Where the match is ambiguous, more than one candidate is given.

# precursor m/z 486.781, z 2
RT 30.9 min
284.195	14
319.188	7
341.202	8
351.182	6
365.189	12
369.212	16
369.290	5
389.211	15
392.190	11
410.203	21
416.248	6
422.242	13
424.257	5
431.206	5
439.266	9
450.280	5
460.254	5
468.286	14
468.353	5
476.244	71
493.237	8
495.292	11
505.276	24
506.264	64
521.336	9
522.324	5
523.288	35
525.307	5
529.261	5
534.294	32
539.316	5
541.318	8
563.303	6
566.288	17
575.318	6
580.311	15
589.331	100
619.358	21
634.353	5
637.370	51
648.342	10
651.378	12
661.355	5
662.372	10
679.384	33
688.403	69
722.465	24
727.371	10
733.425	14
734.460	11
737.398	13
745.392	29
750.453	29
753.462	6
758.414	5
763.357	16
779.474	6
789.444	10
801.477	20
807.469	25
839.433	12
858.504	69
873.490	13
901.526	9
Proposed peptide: VKPNPTLGF - 0.50; alternatively VKPNPTIGF - 0.50
Mass alone cannot separate the I and L versions.
Measured neutral mass: 971.547 Da
Ions assigned (top candidate): 534.294 [y5]; 648.342 [y6]; 745.392 [y7]; 873.490 [y8]; 439.266 [b4]; 637.370 [b6]; 319.188 [b6 2+]; 750.453 [b7]; 807.469 [b8]; 727.371 [y7-H2O]; 422.242 [b4-NH3]; 619.358 [b6-H2O]; 733.425 [b7-NH3]; 369.212 [internal PTLG]; 410.203 [internal PNPT]; 523.288 [internal PNPTL]; 580.311 [internal PNPTLG]

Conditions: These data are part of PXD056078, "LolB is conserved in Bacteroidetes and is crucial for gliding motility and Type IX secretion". Sample origin: Flavobacterium johnsoniae. Proteins were digested with trypsin. Spectra were acquired on timsTOF Pro.